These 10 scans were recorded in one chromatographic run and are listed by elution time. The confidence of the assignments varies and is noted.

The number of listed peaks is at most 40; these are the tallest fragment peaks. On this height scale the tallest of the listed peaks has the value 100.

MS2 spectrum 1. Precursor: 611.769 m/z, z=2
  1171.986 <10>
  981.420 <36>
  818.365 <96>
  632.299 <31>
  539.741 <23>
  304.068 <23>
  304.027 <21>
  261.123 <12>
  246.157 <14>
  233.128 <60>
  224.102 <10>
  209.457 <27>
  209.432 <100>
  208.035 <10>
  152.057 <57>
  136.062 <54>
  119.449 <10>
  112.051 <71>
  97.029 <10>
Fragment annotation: 246.157 y_2 +AR, 632.299 y_6, 818.365 y_8 +GE, 981.420 y_9 +Y, 539.741 y_10++ +P, 224.102 b_3-H2O
Top candidate: GSPYGEGEAEAR (fairly high)

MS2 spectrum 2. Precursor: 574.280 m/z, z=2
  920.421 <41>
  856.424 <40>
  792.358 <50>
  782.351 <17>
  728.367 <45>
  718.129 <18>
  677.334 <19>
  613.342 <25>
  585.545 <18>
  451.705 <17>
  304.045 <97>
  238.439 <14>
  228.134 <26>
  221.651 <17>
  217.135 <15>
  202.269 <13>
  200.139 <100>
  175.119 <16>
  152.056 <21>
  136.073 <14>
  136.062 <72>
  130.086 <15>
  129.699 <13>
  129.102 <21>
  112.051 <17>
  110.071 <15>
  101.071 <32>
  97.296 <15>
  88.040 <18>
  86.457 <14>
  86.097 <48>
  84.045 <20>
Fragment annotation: 175.119 y_1 +R, 677.334 y_6, 792.358 y_7 +D, 920.421 y_8 +Q, 228.134 b_2 +NL, 613.342 y_6-CH4SO, 728.367 y_7-CH4SO, 856.424 y_8-CH4SO, 451.705 y_8-H2O++, 200.139 a_2, 84.045 imm. Q-NH3, 86.097 imm. L/I, 88.040 imm. D, 101.071 imm. Q
Top candidate: NLQDAM[Oxidation]NVAR (fairly high)

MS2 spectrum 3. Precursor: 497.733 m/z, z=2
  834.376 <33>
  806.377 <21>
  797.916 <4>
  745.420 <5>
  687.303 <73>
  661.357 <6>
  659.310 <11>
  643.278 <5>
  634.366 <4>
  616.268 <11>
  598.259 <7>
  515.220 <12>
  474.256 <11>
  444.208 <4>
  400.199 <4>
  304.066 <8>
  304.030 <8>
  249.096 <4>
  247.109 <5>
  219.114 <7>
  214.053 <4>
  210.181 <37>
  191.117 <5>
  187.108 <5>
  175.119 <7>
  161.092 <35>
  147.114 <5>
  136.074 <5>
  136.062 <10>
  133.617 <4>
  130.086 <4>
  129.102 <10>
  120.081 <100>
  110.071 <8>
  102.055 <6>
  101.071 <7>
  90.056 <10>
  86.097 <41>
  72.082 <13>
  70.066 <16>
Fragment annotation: 90.056 y_1 +A, 161.092 y_2 +A, 400.199 b_3 +RQD, 515.220 b_4 +D, 616.268 b_5 +T, 687.303 b_6 +A, 834.376 b_7 +F, 598.259 b_5-H2O, 444.208 b_8-H2O++, 659.310 a_6, 806.377 a_7, 191.117 internal-AF-CO, 219.114 internal-AF, 101.071 imm. Q, 120.081 imm. F
Top candidate: RQDDTAFAA (high)

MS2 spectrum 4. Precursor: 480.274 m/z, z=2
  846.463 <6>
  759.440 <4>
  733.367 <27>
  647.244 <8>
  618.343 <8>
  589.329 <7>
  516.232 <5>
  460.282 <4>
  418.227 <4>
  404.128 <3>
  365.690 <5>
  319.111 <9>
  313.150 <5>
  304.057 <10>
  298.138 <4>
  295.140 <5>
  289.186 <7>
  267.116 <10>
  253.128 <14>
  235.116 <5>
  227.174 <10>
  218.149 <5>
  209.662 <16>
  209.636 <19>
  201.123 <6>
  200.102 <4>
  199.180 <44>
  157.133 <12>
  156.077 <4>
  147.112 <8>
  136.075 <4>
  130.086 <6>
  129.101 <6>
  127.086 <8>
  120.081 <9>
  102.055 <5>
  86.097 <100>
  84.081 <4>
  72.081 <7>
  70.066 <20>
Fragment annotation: 147.112 y_1 +K, 218.149 y_2 +A, 289.186 y_3 +A, 418.227 y_4 +E, 618.343 y_6 +SI, 733.367 y_7 +D, 846.463 y_8 +L, 227.174 b_2 +LL, 129.101 y_1-H2O, 130.086 y_1-NH3, 201.123 y_2-NH3, 199.180 a_2, 84.081 imm. K-NH3, 86.097 imm. L/I, 102.055 imm. E
Top candidate: LLDSIEAAK (high)

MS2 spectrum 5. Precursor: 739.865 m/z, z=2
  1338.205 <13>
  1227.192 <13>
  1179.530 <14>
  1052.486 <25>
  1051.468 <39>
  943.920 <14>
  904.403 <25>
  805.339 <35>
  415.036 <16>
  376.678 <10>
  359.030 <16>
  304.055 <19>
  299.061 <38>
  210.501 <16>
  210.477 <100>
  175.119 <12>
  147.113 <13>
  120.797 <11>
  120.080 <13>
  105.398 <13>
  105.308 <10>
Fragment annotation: 175.119 y_1 +R, 805.339 y_7, 904.403 y_8 +V, 1051.468 y_9 +F, 1179.530 y_10 +Q, 120.080 imm. F
Top candidate: VSIQFVNGEDQSR (fairly high)

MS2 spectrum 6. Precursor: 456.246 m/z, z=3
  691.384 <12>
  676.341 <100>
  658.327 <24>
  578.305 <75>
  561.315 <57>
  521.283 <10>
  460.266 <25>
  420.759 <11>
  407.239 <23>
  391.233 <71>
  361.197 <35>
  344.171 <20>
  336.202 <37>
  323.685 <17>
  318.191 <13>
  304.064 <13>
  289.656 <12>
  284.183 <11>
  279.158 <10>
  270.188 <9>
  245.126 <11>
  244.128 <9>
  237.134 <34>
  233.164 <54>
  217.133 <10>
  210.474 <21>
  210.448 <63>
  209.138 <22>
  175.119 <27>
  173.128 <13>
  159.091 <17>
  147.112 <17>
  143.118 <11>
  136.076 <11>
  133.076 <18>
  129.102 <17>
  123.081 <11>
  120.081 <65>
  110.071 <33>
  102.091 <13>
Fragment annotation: 175.119 y_1 +R, 361.197 y_2 +W, 460.266 y_3 +V, 561.315 y_4 +T, 676.341 y_5 +D, 237.134 b_2 +HV, 336.202 b_3 +V, 407.239 b_4 +A, 521.283 b_5 +N, 578.305 b_6 +G, 289.656 b_6++, 691.384 b_7 +L, 344.171 y_2-NH3, 658.327 y_5-H2O, 318.191 b_3-H2O, 209.138 a_2, 110.071 imm. H, 159.091 imm. W
Top candidate: HVVANGLDTVWR (high)

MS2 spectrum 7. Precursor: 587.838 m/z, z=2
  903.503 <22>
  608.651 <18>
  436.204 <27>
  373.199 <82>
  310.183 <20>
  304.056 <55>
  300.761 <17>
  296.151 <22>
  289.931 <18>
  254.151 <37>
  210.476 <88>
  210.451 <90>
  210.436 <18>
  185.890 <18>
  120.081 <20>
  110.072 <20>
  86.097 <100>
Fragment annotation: 436.204 y_4, 903.503 y_9, 254.151 b_3-H2O, 86.097 imm. L/I
Top candidate: GTLAVLALSSDK (low)

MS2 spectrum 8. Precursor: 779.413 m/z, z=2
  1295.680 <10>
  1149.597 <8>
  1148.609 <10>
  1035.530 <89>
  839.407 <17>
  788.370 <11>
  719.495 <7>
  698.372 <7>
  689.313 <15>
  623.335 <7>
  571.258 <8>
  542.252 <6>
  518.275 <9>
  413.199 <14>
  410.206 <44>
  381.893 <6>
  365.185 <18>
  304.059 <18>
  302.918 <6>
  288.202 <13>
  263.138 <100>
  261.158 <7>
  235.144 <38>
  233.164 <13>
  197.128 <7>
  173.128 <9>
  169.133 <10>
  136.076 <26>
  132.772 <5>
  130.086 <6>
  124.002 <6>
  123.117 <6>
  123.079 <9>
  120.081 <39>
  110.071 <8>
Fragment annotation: 623.335 y_5, 839.407 y_7 +TD, 1035.530 y_9 +PV, 518.275 y_9++, 1148.609 y_10 +L, 1295.680 y_11 +F, 263.138 b_2 +VY, 410.206 b_3 +F, 130.086 y_1-NH3, 235.144 a_2, 169.133 internal-PV-CO, 197.128 internal-PV, 233.164 internal-FL-CO, 261.158 internal-FL, 413.199 internal-PVTD, 689.313 internal-PVTDEF, 120.081 imm. F, 136.076 imm. Y
Top candidate: VYFLPVTDEFVTK (fairly high)

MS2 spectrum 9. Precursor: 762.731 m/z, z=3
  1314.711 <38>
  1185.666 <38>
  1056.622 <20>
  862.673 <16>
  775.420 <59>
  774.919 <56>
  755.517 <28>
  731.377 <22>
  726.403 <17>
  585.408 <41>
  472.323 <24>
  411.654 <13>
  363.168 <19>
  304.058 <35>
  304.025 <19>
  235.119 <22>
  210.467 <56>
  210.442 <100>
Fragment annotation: 472.323 y_4, 585.408 y_5 +L, 755.517 y_7 +AV, 1056.622 y_10 +ATE, 1185.666 y_11 +E, 1314.711 y_12 +E, 726.403 y_13++ +H, 774.919 y_14++ +P, 363.168 b_4, 235.119 internal-PH, 775.420 y_14++ M+1
Top candidate: ASFGLFDPHEEATEAVLALLR (fairly high)

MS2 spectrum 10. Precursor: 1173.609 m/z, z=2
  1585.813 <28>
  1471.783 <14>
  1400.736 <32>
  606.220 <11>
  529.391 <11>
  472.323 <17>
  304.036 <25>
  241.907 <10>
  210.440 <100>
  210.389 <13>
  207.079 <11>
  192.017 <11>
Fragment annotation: 472.323 y_4, 1400.736 y_13, 1471.783 y_14 +A, 1585.813 y_15 +N
Top candidate: QLYDAAVNAPQDAIAAFDAILR (low)

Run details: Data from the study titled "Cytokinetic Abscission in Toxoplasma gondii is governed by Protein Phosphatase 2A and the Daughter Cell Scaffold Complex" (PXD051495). The material is from Toxoplasma gondii. The study characterizes a predicted protein phosphatase 2A complex (PP2A-2) and Daughter Cell Scaffold proteins needed for cytokinetic abscission in Toxoplasma gondii tachyzoites. Co-immunoprecipitation of epitope-tagged PP2A-A2 (myc) and PP2A-C2 (Ty) from conditional knockdown strains, with the parental DiCre strain as control, was analysed by mass spectrometry to find interacting partners, in one biological replicate; the soluble input fraction was also analysed. The peptides result from digestion with trypsin. The mass spectrometer was Q Exactive HF.